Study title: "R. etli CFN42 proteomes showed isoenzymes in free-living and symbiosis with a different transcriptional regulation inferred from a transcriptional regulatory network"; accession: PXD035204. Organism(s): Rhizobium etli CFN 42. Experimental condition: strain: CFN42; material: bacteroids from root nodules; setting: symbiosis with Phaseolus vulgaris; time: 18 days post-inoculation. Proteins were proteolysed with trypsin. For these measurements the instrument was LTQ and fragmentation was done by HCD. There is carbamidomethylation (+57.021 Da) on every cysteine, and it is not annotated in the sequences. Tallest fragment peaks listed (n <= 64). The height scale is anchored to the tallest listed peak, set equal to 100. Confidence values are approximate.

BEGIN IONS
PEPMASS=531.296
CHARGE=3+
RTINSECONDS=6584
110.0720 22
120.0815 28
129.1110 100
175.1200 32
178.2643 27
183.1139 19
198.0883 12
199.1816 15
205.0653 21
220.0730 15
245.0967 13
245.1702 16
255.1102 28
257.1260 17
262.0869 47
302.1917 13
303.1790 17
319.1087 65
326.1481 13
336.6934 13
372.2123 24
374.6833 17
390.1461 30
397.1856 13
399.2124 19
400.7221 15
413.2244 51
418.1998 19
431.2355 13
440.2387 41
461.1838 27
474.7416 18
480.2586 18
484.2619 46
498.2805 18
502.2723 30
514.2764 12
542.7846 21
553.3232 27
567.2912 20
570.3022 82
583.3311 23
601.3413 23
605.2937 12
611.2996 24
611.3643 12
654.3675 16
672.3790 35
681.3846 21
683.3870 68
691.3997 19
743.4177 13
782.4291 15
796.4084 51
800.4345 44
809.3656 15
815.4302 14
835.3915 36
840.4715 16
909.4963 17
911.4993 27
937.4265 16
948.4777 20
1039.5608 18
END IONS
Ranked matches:
* RNIADILDQLHQR	0.99
Mods: none
Molecular formula: C67H114N24O21
Explained intensity: 26%
Backbone bonds with an ion: 8 of 12
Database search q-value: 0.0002
Observed mass: 1590.866 Da
Stretches of unproven order: R1-D5
Ion assignments:
570.3022,b5
683.3870,b6
796.4084,y6
440.2387,y3
175.1200,y1
911.4993,b8
553.3232,y4
110.0720,H immonium
681.3846,y5
1039.5608,b9
303.1790,y2
909.4963,y7